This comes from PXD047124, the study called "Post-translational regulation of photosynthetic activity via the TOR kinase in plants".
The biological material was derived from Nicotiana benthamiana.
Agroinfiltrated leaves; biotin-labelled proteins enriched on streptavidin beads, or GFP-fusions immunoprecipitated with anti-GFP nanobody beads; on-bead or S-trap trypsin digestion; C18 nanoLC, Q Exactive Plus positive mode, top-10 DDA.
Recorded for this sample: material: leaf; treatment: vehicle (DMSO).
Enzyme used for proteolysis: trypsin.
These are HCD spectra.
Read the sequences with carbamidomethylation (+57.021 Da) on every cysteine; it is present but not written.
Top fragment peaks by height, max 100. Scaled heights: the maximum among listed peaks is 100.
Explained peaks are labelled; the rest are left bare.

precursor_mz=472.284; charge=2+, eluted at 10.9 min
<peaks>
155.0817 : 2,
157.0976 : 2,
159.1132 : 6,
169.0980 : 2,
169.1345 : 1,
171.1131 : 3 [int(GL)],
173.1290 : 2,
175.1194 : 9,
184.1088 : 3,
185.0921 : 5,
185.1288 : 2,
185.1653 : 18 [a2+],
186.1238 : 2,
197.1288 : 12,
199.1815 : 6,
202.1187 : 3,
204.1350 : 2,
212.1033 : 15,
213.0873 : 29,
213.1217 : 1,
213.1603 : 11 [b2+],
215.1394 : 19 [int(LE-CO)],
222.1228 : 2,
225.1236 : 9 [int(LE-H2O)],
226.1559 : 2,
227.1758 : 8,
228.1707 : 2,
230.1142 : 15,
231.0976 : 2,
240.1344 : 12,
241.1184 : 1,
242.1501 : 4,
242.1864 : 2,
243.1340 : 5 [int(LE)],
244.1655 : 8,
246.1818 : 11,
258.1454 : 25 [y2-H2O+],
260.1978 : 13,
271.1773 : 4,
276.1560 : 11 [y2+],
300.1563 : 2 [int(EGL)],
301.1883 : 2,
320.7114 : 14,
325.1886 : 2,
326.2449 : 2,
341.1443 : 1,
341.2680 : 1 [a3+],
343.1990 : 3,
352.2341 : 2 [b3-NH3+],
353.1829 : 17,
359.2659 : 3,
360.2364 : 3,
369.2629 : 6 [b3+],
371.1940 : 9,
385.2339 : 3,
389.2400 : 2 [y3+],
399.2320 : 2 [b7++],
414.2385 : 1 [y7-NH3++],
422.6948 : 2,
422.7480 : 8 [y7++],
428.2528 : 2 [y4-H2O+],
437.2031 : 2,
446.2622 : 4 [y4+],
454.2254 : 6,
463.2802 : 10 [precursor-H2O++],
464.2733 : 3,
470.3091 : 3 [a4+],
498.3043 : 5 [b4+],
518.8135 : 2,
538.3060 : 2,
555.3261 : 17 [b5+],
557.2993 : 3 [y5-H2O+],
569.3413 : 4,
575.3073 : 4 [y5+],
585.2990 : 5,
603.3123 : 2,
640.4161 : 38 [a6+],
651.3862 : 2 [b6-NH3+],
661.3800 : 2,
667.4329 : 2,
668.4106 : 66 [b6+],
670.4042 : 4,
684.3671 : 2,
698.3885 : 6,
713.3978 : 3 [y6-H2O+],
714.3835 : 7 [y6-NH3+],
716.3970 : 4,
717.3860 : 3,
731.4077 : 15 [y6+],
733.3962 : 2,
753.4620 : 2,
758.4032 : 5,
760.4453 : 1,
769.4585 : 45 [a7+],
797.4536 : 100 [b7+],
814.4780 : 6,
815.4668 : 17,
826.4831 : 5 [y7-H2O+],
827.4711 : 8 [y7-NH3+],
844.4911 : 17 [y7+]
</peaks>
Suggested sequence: VLREGLEK
Estimated confidence: 50%
Other possibilities: VLREGIEK 50%
I/L variants: identical fragment masses.
Measured neutral mass: 942.553 Da